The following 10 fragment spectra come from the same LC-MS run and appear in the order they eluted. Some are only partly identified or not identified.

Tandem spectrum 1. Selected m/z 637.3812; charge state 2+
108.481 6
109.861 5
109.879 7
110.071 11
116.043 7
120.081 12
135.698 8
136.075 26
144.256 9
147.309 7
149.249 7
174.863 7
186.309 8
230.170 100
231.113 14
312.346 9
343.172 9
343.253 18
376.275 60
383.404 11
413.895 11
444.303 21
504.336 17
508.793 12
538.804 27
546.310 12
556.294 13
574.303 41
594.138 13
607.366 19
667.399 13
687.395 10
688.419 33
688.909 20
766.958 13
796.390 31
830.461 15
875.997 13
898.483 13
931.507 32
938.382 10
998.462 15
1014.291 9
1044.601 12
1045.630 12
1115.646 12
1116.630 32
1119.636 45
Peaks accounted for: none
Candidate: unidentified

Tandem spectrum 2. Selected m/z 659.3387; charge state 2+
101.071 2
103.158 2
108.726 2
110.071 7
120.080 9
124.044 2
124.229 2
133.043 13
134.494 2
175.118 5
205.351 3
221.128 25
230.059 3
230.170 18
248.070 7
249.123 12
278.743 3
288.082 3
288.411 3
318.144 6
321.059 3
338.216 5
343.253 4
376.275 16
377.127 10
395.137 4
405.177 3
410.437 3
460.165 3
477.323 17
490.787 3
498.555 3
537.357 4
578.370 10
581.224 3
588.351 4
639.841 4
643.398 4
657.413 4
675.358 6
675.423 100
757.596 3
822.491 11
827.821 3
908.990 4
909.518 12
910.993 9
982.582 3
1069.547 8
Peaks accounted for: none
Candidate: none found

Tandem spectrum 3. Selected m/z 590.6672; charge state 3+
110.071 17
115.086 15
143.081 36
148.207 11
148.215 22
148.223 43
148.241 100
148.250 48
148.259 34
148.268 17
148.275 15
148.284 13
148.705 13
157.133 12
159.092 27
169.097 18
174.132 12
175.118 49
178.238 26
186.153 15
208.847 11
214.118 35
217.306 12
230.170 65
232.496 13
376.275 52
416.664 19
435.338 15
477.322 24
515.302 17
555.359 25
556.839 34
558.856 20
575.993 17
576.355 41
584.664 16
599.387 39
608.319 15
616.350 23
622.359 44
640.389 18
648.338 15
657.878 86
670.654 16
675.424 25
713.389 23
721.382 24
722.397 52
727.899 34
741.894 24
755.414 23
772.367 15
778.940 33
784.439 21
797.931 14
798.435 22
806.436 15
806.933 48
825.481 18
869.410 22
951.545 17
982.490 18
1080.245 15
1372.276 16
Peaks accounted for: y1 +R (175.12); y5 (555.36); y12++ (721.38); b3 +(tmt)-VGE (515.30); b4 +T (616.35); b8++ (608.32); b11++ +PAV (741.89); b12++ +L (798.44); y8-NH3 (951.55); b9-NH3++ (648.34); prec-H2O+++ (584.66); Imm-W (159.09); intact tag (230.17)
Candidate: (tmt)-VGETWQERPAVLR (65%); alternatively something unlisted (35%)

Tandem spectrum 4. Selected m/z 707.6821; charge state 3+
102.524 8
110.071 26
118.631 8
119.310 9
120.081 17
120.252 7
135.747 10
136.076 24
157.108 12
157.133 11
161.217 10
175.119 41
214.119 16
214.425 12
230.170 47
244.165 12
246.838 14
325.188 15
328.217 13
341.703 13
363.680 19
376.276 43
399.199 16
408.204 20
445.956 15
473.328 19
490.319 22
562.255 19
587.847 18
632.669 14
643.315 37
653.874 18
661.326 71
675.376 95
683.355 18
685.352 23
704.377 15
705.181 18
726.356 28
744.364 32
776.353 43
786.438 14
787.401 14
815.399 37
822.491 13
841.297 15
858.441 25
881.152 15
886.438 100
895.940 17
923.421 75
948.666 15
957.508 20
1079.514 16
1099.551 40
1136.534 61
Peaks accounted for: none
Candidate: no peptide assigned

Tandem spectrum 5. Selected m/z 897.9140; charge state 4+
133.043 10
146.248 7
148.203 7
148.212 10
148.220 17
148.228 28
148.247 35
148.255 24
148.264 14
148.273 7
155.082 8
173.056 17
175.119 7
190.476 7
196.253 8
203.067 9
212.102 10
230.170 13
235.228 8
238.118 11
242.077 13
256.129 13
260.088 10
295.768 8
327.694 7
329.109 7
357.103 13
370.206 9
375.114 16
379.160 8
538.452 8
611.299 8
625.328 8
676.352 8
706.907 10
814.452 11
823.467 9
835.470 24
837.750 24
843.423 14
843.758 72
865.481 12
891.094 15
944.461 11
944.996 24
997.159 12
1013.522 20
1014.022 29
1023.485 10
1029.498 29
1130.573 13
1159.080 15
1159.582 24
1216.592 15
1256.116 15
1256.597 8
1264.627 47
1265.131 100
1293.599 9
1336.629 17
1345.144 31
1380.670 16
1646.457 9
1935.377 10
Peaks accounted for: none
Candidate: no peptide assigned

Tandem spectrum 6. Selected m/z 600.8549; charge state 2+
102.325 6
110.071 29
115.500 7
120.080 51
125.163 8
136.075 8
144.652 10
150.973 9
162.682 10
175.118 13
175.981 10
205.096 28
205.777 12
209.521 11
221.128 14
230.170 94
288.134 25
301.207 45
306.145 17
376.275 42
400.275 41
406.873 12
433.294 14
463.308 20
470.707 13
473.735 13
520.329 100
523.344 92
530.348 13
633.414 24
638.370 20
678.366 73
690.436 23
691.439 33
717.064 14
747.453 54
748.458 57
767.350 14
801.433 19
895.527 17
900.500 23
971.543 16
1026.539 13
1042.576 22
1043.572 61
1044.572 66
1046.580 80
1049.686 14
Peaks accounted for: none
Candidate: unassigned

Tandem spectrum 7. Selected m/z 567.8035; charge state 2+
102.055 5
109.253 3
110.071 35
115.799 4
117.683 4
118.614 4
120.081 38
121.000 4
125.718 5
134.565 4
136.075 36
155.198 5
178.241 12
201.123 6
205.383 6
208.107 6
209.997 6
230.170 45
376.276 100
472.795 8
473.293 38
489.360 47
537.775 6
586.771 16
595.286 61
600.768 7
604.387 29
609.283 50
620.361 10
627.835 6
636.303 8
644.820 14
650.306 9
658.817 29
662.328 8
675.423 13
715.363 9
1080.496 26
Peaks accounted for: none
Candidate: unknown

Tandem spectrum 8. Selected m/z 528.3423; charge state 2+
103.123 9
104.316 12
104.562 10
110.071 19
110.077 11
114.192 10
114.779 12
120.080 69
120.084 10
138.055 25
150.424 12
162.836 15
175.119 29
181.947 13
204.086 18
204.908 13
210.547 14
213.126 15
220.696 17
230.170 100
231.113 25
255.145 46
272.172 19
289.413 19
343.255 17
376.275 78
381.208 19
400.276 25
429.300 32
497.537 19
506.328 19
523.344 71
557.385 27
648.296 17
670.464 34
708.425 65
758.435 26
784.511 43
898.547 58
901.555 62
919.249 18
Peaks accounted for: y1 +R (175.12); y2 +P (272.17); b1 +(tmt)-L (343.26); b3 +TL (557.39); b4 +L (670.46); b5 +N (784.51); y2-NH3 (255.15); intact tag (230.17)
Candidate: (tmt)-LTLLNPR (60%); alternatively something unlisted (40%)

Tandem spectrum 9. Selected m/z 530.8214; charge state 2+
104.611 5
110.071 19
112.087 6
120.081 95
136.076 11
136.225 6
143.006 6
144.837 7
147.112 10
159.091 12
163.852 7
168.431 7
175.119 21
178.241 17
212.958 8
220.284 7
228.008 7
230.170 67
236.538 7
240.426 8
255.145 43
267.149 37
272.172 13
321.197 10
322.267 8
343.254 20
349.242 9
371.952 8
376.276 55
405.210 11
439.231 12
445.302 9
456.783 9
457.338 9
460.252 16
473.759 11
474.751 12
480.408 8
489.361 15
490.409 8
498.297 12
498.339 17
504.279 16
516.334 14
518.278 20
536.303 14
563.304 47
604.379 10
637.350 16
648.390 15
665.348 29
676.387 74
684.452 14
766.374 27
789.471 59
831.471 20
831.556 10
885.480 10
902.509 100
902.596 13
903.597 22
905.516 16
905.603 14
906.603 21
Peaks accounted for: none
Candidate: unassigned

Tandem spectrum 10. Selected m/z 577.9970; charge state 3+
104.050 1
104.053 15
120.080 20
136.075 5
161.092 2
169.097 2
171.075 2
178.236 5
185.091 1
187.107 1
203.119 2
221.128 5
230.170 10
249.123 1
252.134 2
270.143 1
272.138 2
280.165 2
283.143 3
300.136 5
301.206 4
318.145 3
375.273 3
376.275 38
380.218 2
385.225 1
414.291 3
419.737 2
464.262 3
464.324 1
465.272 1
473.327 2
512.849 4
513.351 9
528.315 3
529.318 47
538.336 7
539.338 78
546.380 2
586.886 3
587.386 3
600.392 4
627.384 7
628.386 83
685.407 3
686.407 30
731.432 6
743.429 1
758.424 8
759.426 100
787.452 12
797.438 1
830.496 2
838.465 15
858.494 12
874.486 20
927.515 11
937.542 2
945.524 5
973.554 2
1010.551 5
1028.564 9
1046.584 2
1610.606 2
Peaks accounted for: none
Candidate: no peptide assigned

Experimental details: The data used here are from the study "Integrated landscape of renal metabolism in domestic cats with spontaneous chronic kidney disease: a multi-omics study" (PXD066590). The biological material was derived from Felis catus. The sample: material: kidney medulla. Digest: trypsin. Mass spectrometer used: Orbitrap Fusion Lumos.